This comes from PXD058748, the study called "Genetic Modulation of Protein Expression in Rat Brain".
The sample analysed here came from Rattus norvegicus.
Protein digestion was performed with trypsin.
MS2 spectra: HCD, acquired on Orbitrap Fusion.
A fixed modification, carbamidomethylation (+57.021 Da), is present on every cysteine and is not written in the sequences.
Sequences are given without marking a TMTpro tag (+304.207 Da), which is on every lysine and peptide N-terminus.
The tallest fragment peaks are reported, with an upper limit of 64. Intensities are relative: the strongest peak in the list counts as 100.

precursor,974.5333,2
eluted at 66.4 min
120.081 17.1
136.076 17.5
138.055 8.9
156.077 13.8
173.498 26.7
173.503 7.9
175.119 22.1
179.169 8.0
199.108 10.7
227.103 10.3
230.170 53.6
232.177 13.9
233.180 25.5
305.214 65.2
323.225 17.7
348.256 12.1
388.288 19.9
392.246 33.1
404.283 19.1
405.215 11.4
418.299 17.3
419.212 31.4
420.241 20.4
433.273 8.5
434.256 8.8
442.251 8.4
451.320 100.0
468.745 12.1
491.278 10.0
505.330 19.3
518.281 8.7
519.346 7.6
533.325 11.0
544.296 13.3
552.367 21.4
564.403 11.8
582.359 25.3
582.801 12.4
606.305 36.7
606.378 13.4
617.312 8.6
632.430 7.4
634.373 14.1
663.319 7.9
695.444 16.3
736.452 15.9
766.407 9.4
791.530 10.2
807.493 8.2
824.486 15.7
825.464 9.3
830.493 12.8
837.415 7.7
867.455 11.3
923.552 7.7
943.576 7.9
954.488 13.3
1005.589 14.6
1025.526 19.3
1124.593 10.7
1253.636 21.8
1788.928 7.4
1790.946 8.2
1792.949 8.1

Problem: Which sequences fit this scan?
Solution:
#1 SLTCTSAVEIMK (90%)

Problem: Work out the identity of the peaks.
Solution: {"cleaved tag": 305.21, "b1": 392.25, "y1": 451.32, "b2": 505.33, "y2": 582.36, "b3": 606.38, "y3": 695.44, "b4": 766.41, "y4": 824.49, "b5": 867.46, "y5": 923.55, "b6": 954.49, "b7": 1025.53, "b8": 1124.59, "b9": 1253.64}